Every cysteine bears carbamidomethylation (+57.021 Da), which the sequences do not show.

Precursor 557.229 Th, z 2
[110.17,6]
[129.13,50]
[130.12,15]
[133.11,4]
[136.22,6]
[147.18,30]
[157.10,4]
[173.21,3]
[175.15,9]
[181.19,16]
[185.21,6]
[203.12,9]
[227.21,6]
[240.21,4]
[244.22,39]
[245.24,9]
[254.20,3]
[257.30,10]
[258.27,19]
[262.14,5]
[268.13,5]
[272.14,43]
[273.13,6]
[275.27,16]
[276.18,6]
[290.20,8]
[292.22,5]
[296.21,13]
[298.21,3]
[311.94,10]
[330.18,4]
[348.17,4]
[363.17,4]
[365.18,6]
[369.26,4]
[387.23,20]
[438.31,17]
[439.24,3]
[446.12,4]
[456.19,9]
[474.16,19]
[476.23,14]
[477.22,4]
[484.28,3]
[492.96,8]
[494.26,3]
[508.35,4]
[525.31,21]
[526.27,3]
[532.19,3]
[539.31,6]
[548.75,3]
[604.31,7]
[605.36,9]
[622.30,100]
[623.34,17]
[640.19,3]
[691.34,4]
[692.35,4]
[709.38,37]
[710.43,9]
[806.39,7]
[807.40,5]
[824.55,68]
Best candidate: ECDSPSYQK
Est. probability: 0.99
Mods: only the fixed ones | Theoretical neutral mass: 1112.4444 Da | Matched intensity: 68% | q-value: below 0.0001 | Precursor neutral mass: 1112.443 Da
Annotation: y1-H2O at 129.13, imm(Y) at 136.22, y1 at 147.18, y2-H2O at 257.30, y2-NH3 at 258.27, a2 at 262.14, b2-H2O at 272.14, y2 at 275.27, b2 at 290.20, y5^2 at 311.94, b3-H2O at 387.23, y3 at 438.31, y3 iso1 at 439.24, b4-H2O at 474.16, y4-NH3 at 508.35, y4 at 525.31, y4 iso1 at 526.27, y5-H2O at 604.31, y5-NH3 at 605.36, y5 at 622.30, y5 iso1 at 623.34, y6-H2O at 691.34, y6-NH3 at 692.35, y6 at 709.38, y6 iso1 at 710.43, y7-H2O at 806.39, y7 at 824.55

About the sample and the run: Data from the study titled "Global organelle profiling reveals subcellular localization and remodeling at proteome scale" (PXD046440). Species listed for the study: Homo sapiens and Human coronavirus OC43. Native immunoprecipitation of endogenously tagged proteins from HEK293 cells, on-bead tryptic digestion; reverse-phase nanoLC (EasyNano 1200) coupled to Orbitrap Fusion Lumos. Experimental condition: strain: HEK293; material: cells. Cleaved with trypsin. Measured on Orbitrap Fusion Lumos (HCD). Fragments were measured at unit resolution, so match them within 0.5 m/z.